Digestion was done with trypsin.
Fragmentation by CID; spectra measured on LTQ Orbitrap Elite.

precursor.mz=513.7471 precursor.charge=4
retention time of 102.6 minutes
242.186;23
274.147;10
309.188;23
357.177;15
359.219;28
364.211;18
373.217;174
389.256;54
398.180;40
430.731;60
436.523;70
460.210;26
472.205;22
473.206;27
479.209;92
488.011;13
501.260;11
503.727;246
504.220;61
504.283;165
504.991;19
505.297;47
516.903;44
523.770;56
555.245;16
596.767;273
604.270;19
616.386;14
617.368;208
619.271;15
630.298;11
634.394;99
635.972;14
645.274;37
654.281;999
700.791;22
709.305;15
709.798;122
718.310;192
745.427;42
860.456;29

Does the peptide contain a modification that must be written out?
No.

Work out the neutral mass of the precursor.
Mass (neutral) 2050.959 Da, computed as (m/z − 1.00728) × 4.

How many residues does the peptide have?
Number of residues: 16.

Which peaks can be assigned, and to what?
242.19 b2
274.15 y4^2+
309.19 b5^2+
357.18 int DLQ
364.21 b6-H2O^2+
373.22 b6^2+
389.26 b3
398.18 y9^3+
430.73 b7^2+
436.52 y10^3+
460.21 y7^2+
472.21 int DLQD
479.21 y11^3+
503.73 y8^2+
504.28 b4
516.90 y12^3+
523.77 b8^2+
555.25 y13^3+
596.77 y9^2+
604.27 y14^3+
617.37 b5
654.28 y10^2+
709.31 y11-H2O^2+
709.80 y11-NH3^2+
718.31 y11^2+
745.43 b6
860.46 b7

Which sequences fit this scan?
KIFDLQDWSQEDERDK
Match probability: 99%

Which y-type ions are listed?
y4, y7, y8, y9, y10, y11, y12, y13 and y14.

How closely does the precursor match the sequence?
Compared with the calculated m/z (513.7472), the error amounts to -0.1 ppm.